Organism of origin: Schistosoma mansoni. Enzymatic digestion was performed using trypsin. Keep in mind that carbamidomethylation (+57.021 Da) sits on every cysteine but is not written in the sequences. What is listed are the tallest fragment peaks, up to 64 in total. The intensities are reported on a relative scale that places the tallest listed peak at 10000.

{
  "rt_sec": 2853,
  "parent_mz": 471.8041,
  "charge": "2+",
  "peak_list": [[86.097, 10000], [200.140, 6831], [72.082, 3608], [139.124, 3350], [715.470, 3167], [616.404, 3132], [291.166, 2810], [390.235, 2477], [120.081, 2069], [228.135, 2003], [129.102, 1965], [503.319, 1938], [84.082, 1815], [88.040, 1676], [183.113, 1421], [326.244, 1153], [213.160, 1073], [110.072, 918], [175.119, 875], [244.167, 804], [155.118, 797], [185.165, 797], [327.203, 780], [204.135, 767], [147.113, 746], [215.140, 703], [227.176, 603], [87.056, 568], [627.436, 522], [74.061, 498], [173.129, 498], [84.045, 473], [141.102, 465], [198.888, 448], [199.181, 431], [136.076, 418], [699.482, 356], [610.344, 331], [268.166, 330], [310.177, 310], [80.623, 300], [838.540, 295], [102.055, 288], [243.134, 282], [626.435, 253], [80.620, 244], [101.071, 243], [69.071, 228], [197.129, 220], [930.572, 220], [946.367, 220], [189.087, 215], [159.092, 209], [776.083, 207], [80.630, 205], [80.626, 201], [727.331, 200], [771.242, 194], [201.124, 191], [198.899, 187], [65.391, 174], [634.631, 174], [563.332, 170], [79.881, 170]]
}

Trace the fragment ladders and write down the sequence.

The precursor, m/z 471.8041 with charge state 2+, has neutral mass 941.594 Da.

y ladder, read from the C-terminal end, beginning with water plus a proton (19.018):
y1 147.113: +128.095 = K
y2 204.135: +57.022 = G
y3 291.166: +87.031 = S
y4 390.235: +99.069 = V
y5 503.319: +113.084 = L/I
y6 616.404: +113.085 = L/I
y7 715.470: +99.066 = V
From the last y ion to the intact peptide (MH+): 227.13 = a gap that may be A + R, or L/I + N, or Q + V (this step gives no order)

In the b series, reading runs from the N-terminus and begins at a proton (1.007):
b2 228.135: +227.128 = a gap that may be A + R, or L/I + N, or Q + V (this step gives no order)
b3 327.203: +99.068 = V

What the steps support is {227.128}VLLVSGK; they leave the rest open. I and L are not distinguished.

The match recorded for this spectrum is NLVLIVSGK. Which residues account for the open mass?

The gap of 227.128 is NL, calculated 227.127.
Its calculated mass is 941.591 Da, and the precursor gives 941.594.

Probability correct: 99%
Annotated peaks:
72.08  immonium V
84.08  immonium K-NH3
86.10  immonium L/I
87.06  a1
129.10  y1-H2O
147.11  y1
185.17  int LV-CO
199.18  int LI-CO
200.14  a2
204.14  y2
213.16  int LV
227.18  int LI
228.14  b2
291.17  y3
310.18  b3-NH3
326.24  int LVL
327.20  b3
390.24  y4
503.32  y5
616.40  y6
715.47  y7